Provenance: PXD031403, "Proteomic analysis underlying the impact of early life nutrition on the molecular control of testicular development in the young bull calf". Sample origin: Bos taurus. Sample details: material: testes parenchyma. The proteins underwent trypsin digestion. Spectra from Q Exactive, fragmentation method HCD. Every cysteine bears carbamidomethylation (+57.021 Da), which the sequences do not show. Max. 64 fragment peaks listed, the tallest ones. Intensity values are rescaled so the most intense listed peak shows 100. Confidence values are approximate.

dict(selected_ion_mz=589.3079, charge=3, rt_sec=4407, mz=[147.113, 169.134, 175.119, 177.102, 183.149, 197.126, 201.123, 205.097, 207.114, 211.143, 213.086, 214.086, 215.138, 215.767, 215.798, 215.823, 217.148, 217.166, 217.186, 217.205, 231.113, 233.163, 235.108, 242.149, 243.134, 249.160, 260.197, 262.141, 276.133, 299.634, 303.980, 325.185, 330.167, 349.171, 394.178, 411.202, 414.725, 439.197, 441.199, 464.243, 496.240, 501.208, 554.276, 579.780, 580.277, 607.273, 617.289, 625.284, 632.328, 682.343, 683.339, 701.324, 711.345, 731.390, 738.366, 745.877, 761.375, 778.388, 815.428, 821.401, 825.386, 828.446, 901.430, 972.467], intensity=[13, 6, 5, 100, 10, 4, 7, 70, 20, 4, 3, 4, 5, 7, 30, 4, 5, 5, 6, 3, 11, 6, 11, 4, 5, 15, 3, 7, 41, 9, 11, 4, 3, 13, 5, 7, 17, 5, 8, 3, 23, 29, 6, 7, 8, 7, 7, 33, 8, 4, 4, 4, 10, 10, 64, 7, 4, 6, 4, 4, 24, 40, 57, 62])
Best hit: HAEYPLNLPVEDIQK
ID confidence: 0.98
Modifications: none
Molecular formula: C80H124N20O25
Intensity explained: 17%
Backbone bonds with an ion: 8 of 14
Species: Bos taurus
Observed mass: 1764.902 Da
Order taken from the database: H1-Y4, E11-Q14
Fragment annotation: 147.113 y1, 299.634 b5^2+, 414.725 y7^2+, 501.208 b4, 632.328 y5, 711.345 b6, 731.390 y6, 825.386 b7, 828.446 y7
Likely co-fragmented peptide: GFAYIEFSDK (2+), giving 205.097 b2, 262.141 y2, 276.133 b3, 349.171 y3, 439.197 b4, 496.240 y4, 625.284 y5, 738.366 y6, 901.430 y7, 972.467 y8